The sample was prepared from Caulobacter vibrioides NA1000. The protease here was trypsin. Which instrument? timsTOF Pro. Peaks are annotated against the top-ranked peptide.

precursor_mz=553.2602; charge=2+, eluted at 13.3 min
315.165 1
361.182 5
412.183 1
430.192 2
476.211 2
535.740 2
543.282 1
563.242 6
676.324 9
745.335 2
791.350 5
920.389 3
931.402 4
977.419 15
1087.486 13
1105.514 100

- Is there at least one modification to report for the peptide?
  The answer is no.

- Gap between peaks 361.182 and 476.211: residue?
  Spacing 115.029 -> aspartate (D), residue mass 115.027.

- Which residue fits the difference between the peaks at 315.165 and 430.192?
  The observed gap, 115.027, agrees with the residue mass of aspartate (D), 115.027.

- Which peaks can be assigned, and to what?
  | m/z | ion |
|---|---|
| 361.182 | y3 |
| 476.211 | y4 |
| 563.242 | y5 |
| 676.324 | y6 |
| 791.350 | y7 |
| 920.389 | y8 |
| 977.419 | y9 |
| 315.165 | b3 |
| 430.192 | b4 |
| 543.282 | b5 |
| 745.335 | b7 |
| 931.402 | b9 |
| 412.183 | b4-H2O |
| 1105.514 | precursor |

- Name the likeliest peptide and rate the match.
  KGEDLSDADR 99%

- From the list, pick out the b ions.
  b3, b4, b5, b7 and b9.

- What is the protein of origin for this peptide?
  RNA polymerase sigma factor RpoD (rpoD, P52324), residues 273 to 282.

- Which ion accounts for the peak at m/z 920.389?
  What appears at m/z 920.389 is y8, namely the last 8 residues (EDLSDADR), charge 1+.